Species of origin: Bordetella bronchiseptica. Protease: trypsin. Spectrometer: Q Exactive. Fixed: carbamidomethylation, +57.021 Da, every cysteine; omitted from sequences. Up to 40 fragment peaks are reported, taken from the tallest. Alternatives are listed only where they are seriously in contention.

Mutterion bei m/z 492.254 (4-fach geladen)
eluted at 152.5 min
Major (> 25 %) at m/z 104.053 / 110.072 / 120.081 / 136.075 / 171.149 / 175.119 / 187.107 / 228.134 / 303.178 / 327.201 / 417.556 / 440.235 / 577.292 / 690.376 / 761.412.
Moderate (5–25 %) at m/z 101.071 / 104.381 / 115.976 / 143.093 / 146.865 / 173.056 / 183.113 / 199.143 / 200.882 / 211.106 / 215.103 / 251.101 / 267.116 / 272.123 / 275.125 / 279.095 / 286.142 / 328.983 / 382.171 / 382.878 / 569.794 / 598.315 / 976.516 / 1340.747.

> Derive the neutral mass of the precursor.
The expression (m/z − 1.00728) × 4 evaluates to 1964.987 Da.

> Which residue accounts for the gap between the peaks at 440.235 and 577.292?
Subtraction gives 137.057, which matches the residue mass of histidine (H) (137.059).

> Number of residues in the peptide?
18 residues.

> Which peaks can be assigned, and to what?
136.075 -> imm Y | 110.072 -> imm H | 104.053 -> imm M | 171.149 -> a2 | 440.235 -> y4 | 761.412 -> y7 | 577.292 -> y5 | 228.134 -> internal VQ | 303.178 -> y3 | 327.201 -> b3 | 175.119 -> y1 | 690.376 -> y6 | 187.107 -> internal DV-CO | 569.794 -> y10 2+ | 101.071 -> imm Q | 279.095 -> internal YD | 251.101 -> internal YD-CO | 199.143 -> b2 | 173.056 -> internal GD | 598.315 -> b6 | 272.123 -> internal VGD | 215.103 -> internal DV | 275.125 -> internal HH

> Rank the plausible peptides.
VVQVGDVMYDVALHHGAR (firm, 99%)